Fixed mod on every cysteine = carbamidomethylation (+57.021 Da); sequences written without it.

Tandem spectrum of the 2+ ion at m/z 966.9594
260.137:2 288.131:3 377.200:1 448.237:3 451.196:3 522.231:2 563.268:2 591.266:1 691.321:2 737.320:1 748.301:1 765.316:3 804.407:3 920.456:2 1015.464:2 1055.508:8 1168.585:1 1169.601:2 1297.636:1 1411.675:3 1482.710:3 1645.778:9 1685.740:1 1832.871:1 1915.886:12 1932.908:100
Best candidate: TWYANEIHNLQDAETK [99%]
Mods: none; Elemental formula: C85H125N23O29; Calculated monoisotopic mass: 1931.9014 Da; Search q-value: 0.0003; Residues whose order the peaks leave open: T1-W2, T15-K16
Explained peaks: 260.137 -> a(2), 288.131 -> b(2), 377.200 -> y(3), 448.237 -> y(4), 451.196 -> b(3), 522.231 -> b(4), 563.268 -> y(5), 691.321 -> y(6), 737.320 -> a(6), 748.301 -> b(6)-NH3, 765.316 -> b(6), 804.407 -> y(7), 1015.464 -> b(8), 1055.508 -> y(9), 1168.585 -> y(10), 1297.636 -> y(11), 1411.675 -> y(12), 1482.710 -> y(13), 1645.778 -> y(14), 1685.740 -> b(14), 1932.908 -> precursor

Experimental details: This sample is of Mus musculus origin. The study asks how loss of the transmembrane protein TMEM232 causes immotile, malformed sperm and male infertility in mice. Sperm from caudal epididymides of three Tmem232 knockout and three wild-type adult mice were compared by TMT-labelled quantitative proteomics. Conditions of this sample: material: sperm from caudal epididymis; time: 8 weeks old; multiplexed genotypes: Tmem232 knockout and wild type. Peptides were produced with trypsin as the protease. Instrument | timsTOF Pro. Fragment peaks have been charge-reduced to 1+ wherever their charge could be determined.